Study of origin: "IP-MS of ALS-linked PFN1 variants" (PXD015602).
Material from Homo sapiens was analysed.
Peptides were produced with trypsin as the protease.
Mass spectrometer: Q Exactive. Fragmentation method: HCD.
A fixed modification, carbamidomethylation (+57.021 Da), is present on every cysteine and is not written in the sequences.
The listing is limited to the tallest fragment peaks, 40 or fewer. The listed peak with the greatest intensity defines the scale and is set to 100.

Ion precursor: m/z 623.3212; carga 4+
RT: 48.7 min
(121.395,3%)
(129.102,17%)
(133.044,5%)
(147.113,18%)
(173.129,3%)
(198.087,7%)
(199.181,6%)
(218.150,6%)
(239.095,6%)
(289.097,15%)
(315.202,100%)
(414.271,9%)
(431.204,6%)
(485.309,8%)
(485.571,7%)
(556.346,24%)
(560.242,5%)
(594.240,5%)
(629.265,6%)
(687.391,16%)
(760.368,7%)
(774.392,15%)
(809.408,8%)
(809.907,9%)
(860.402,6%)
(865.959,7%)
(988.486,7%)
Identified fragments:
ion	m/z
y1 +K	147.113
y2 +A	218.150
y3 +P	315.202
y4 +V	414.271
y5 +A	485.309
y6 +A	556.346
y7 +M	687.391
y10 +DDA	988.486
y17++	865.959
b3 +AGC	289.097
b8	760.368
b16++	809.408
y1-H2O	129.102
b7-H2O	629.265
immonium C(cam)	133.044
b16++ 13C	809.907
Rank 1: AGCAVTSLLASELTKDDAMAAVPAK (99%)
Modified residues: only the fixed ones; Chemical formula: C105H180N28O37S2; Precursor mass error: +2.1 ppm; Explained intensity: 79%; Bonds covered: 11 of 24; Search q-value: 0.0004; Source protein: Protein diaphanous homolog 1 (DIAPH1, O60610); Residues: 1225-1249; Taxon: Homo sapiens